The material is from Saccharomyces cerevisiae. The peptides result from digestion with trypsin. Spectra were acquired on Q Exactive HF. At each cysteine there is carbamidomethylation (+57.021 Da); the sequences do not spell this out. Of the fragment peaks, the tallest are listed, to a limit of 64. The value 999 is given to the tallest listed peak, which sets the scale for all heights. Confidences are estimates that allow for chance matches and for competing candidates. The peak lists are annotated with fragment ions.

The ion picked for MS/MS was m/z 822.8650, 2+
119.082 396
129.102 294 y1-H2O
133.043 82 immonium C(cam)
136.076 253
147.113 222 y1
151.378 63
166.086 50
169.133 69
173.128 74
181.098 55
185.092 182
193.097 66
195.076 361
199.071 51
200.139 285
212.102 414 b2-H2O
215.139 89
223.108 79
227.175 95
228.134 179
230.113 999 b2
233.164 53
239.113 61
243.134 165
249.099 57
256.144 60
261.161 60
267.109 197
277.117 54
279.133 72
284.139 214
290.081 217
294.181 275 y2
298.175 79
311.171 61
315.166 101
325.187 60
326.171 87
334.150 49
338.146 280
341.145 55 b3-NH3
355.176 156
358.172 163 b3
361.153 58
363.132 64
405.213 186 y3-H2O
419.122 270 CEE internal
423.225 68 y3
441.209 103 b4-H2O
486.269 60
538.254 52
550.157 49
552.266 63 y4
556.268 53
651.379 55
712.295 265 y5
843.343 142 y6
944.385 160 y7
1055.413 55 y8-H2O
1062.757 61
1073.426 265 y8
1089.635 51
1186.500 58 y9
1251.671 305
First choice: TQQTIETMCEEFK
Conf.: 99%
Modified residues: only the fixed ones
Molecular formula: C68H109N17O26S2
Bonds covered: 11 of 12
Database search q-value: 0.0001
From protein: Phosphoglycerate mutase 2 (GPM2, Q12008)
Residues: 74-86
Taxon: Saccharomyces cerevisiae
Order not shown by the fragments: T1-Q2